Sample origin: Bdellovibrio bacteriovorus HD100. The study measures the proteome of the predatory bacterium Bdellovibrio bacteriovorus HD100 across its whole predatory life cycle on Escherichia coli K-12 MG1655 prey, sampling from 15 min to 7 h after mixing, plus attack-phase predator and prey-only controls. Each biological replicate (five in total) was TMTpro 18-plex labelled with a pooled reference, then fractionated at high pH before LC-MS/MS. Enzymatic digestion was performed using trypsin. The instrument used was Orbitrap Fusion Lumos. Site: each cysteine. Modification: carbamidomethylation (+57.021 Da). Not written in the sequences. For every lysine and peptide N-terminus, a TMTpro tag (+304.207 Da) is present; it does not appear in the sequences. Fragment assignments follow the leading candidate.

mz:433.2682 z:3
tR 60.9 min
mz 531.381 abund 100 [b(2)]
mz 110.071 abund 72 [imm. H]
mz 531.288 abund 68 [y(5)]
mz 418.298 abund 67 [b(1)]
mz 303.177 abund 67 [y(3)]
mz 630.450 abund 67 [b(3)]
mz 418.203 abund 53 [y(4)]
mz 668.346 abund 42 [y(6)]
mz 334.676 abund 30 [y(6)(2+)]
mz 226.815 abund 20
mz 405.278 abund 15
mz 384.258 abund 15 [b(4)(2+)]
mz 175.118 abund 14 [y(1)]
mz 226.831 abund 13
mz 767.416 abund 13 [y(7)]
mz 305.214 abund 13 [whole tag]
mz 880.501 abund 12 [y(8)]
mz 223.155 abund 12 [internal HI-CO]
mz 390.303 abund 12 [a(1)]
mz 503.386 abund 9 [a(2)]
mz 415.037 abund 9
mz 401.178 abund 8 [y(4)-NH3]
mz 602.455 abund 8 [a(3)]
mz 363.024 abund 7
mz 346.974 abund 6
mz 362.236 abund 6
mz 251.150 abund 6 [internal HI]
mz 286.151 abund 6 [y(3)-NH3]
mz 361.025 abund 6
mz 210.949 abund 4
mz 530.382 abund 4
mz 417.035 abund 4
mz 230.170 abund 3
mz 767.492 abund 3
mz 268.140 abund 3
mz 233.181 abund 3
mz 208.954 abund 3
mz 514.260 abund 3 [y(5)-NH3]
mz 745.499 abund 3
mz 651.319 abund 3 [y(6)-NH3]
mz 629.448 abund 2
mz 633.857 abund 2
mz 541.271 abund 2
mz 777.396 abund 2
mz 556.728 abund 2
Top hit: LLVHIDGAR
How sure: 0.99
Mods: only the fixed ones
Calculated mass: 1296.7839 Da
Bond coverage: 7 of 8
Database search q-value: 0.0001
Protein: Low specificity L-threonine aldolase protein (lta, Q6MM36)
Location: 165-173
Measured neutral mass: 1296.783 Da